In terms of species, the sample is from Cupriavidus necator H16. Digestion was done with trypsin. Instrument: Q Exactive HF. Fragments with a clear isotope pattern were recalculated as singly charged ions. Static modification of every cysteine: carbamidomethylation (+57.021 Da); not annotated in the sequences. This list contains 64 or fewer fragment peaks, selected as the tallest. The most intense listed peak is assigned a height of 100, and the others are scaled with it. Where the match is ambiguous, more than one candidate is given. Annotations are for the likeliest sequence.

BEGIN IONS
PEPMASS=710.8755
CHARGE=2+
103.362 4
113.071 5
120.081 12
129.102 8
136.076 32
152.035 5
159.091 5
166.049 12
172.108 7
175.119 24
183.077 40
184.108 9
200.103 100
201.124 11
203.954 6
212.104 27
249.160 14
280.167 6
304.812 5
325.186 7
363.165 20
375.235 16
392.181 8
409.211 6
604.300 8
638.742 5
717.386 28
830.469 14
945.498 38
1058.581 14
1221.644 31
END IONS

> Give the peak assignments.
y1 (175.12); y3 (375.24); y5 (604.30); y6 (717.39); y7 (830.47); y8 (945.50); y9 (1058.58); y10 (1221.64); b2 (200.10); b3 (363.17); b2-NH3 (183.08); a2 (172.11); internal SL (201.12); internal YLD (392.18); imm. Y (136.08)

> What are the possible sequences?
1. AQYLDILNDSLR (confidence 99%)

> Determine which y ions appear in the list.
y1, y3, y5, y6, y7, y8, y9 and y10.

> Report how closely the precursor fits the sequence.
Calculated m/z 710.8752 implies an error of +0.5 ppm.

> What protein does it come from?
Uncharacterized protein (H16_A2512, Q0K8S1), residues 9 to 20.

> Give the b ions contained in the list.
b2 and b3.